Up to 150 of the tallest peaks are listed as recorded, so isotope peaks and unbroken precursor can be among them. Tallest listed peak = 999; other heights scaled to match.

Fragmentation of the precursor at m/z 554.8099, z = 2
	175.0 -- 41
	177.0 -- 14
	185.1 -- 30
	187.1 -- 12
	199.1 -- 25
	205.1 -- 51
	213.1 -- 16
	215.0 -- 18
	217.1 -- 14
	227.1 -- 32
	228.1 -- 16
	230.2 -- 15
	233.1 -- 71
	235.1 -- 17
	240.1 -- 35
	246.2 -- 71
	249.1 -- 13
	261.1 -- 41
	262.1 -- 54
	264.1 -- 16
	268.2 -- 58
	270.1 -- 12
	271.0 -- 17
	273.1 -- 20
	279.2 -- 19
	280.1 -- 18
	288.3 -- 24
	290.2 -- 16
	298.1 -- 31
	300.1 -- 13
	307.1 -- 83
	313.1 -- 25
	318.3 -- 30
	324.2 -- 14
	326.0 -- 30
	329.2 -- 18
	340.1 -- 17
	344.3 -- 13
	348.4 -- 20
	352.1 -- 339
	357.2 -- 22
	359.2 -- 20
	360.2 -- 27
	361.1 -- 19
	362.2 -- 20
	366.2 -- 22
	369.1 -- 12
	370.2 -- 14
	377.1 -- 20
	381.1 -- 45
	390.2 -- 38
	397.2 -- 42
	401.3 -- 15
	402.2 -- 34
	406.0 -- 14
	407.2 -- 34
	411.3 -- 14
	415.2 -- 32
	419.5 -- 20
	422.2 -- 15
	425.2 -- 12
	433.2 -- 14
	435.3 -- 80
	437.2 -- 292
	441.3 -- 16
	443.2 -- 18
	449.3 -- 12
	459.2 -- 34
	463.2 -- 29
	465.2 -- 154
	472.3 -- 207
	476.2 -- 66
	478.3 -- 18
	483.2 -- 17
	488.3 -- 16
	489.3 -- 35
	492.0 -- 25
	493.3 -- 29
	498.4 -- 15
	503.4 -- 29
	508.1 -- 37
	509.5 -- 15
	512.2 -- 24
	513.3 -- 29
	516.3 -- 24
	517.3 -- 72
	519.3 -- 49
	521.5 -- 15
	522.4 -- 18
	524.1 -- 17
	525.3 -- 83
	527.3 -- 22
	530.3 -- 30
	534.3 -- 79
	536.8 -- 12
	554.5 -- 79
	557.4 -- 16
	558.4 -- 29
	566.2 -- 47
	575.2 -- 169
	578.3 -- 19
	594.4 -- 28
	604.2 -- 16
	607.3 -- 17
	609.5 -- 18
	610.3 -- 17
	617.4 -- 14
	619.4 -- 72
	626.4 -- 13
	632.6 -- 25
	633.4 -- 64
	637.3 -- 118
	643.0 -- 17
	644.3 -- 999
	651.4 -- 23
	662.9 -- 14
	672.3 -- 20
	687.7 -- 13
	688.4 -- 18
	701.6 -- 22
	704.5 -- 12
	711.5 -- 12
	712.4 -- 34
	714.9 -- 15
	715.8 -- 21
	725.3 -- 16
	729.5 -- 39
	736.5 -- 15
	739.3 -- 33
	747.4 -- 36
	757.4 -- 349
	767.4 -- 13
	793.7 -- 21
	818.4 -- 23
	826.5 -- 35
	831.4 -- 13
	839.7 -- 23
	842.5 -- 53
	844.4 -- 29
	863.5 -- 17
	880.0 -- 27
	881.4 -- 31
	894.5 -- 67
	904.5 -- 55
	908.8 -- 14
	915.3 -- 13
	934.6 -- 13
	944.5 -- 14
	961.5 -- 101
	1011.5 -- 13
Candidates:
* FGFITAPEVK (confidence 99%)
PTMs: none
Explained intensity: 45%
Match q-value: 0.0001
Measured neutral mass: 1107.605 Da
Peaks accounted for: b(2) (205.1), y(2) (246.2), b(3) (352.1), y(3)-18 (357.2), a(4) (437.2), b(4) (465.2), y(4) (472.3), y(5)-18 (525.3), b(5) (566.2), b(6)-18 (619.4), b(6) (637.3), y(6) (644.3), y(7) (757.4), y(8) (904.5), y(9) (961.5)

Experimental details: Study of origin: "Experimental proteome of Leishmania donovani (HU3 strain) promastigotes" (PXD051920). The specimen is from Leishmania donovani. The digestion used trypsin. The measurements were made on LTQ Orbitrap Velos. Expect fragment mass errors of up to 0.5 m/z.